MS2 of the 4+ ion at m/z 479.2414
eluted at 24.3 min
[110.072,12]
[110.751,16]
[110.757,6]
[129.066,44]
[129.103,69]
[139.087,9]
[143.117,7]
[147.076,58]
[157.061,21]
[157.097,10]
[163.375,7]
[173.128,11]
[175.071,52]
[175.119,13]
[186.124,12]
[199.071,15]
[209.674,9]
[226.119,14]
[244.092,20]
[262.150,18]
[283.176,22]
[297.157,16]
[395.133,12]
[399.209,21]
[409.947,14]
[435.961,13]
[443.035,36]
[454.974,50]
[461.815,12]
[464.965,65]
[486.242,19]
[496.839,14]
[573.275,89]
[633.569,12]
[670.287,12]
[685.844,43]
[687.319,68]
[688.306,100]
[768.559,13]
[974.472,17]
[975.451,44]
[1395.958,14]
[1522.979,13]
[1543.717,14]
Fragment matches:
175.119 → y1 +R
262.150 → y2 +S
399.209 → y3 +H
486.242 → y4 +S
573.275 → y5 +S
687.319 → y6 +N
974.472 → y9 +SSL
175.071 → b2 +SS
670.287 → y6-NH3
157.061 → b2-H2O
244.092 → b3-H2O
147.076 → a2
283.176 → internal-PGK
297.157 → internal-PQA
110.072 → imm(H)
Candidate: SSSPGKPQAVSSLNSSHSR as its M+1 isotope (70%); else SSSPGKPQAVSSLN[Deamidated]SSHSR (10%); else SSSPGKPQ[Deamidated]AVSSLNSSHSR (5%)
Source protein: AF4/FMR2 family member 4 (AFF4, Q9UHB7)
Residues: 178-196

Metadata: Organism of origin: Homo sapiens. The enzyme used for digestion was trypsin. Ions fragmented via HCD.